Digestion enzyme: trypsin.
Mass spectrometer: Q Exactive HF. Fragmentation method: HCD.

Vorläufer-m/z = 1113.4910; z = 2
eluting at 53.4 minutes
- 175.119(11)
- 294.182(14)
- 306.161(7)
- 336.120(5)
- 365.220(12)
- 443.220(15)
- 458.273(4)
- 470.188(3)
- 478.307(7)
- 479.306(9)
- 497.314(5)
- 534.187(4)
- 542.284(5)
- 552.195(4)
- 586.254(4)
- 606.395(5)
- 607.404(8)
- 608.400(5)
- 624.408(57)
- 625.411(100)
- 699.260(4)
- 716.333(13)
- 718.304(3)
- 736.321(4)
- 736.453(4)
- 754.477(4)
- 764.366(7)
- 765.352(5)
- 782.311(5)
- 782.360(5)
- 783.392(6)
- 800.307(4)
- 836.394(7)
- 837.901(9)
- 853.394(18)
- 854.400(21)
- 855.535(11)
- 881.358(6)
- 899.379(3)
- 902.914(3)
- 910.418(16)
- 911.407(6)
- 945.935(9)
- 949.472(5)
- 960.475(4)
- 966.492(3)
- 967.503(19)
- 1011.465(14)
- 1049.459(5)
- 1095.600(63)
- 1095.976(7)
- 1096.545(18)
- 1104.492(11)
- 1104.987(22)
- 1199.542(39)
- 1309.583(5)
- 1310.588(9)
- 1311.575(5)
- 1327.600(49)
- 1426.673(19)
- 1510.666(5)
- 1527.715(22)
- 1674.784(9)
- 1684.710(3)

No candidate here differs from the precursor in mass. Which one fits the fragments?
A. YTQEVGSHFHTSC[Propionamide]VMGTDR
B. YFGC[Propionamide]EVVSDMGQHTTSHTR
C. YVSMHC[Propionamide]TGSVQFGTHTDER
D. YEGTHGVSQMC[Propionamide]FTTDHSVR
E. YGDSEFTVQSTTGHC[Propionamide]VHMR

E
b and y ion matches: 3 for A, 1 for B, 1 for C, 1 for D and 23 for E.

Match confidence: 90%
Fragment annotation: y1 (175.119) | y2 (306.161) | b3 (336.120) | y3 (443.220) | b5-H2O (534.187) | y4 (542.284) | b5 (552.195) | b6 (699.260) | y5 (716.333) | y13²⁺ (764.366) | b7-H2O (782.311) | b7 (800.307) | y14²⁺ (837.901) | y6 (853.394) | b8-H2O (881.358) | b8 (899.379) | y7 (910.418) | y16²⁺ (945.935) | y8 (1011.465) | precursor-H2O²⁺ (1104.492) | precursor-NH3²⁺ (1104.987) | y10 (1199.542) | y11-H2O (1309.583) | y11-NH3 (1310.588) | y11 (1327.600) | y12 (1426.673) | b14 (1510.666) | y13 (1527.715) | y14 (1674.784) | b15 (1684.710)